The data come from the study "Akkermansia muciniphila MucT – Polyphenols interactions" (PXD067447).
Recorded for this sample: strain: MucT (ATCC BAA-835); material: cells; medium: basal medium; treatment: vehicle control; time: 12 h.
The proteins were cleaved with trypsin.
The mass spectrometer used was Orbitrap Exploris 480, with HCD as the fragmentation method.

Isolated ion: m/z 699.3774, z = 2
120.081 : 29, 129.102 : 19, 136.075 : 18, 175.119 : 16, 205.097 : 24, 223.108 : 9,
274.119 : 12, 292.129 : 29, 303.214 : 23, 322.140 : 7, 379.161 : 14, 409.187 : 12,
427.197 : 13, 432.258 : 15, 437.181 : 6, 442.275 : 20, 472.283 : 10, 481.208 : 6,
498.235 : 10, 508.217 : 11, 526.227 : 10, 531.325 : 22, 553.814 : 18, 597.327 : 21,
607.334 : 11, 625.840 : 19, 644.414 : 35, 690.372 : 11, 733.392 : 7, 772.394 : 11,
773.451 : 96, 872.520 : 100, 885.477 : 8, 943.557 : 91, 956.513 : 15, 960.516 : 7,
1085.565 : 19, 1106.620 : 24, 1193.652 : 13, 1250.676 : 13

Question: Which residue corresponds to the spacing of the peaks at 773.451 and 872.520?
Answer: A difference of 99.069 is observed; it matches valine (V), residue mass 99.068.

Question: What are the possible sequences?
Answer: FGSYAVELVEKR
Confidence: 99%
Lower-ranked matches: none in contention

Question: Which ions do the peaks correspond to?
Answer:
175.119	y1
303.214	y2
432.258	y3
531.325	y4
644.414	y5
773.451	y6
872.520	y7
943.557	y8
472.283	y8++
1106.620	y9
553.814	y9++
1193.652	y10
597.327	y10++
1250.676	y11
625.840	y11++
205.097	b2
292.129	b3
526.227	b5
274.119	b3-H2O
437.181	b4-H2O
508.217	b5-H2O
498.235	a5
690.372	parent-H2O++
322.140	int SYA
379.161	int GSYA
120.081	immonium F
136.075	immonium Y

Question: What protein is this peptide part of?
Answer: ATP-dependent 6-phosphofructokinase (pfkA, B2UL30), residues 301 to 312.

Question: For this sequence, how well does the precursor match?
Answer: Expected m/z 699.3748; deviation +3.7 ppm.